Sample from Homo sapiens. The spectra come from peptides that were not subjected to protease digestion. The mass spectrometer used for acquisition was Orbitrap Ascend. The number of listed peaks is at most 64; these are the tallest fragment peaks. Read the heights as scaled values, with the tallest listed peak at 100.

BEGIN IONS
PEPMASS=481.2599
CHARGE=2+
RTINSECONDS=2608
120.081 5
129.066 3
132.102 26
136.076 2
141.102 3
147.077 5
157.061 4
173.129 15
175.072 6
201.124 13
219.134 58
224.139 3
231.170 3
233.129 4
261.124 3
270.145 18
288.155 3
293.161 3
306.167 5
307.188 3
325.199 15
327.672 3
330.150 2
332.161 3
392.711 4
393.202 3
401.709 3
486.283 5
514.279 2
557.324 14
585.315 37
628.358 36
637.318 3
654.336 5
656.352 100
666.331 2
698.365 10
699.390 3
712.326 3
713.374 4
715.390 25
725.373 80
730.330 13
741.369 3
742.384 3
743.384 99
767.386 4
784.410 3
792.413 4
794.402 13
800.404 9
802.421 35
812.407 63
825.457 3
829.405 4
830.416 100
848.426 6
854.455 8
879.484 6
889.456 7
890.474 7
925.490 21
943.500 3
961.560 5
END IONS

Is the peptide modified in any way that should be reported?
None.

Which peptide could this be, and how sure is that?
APRPYASSL [0.99]

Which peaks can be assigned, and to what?
830.416 (b(8)), 656.352 (b(6)), 743.384 (b(7)), 725.373 (b(7)-H2O), 812.407 (b(8)-H2O), 219.134 (y(2)), 585.315 (b(5)), 628.358 (a(6)), 802.421 (a(8)), 132.102 (y(1)), 715.390 (a(7)), 325.199 (b(3)), 557.324 (a(5)), 201.124 (y(2)-H2O), 890.474 (y(8)), 175.072 (internal SS), 147.077 (internal SS-CO), 306.167 (y(3)), 233.129 (internal PY-CO), 157.061 (internal SS-H2O), 332.161 (internal PYA), 261.124 (internal PY), 637.318 (y(6)), 307.188 (b(3)-H2O), 293.161 (b(5)++), 288.155 (y(3)-H2O), 141.102 (a(2)), 514.279 (internal PRPY), 136.076 (imm. Y)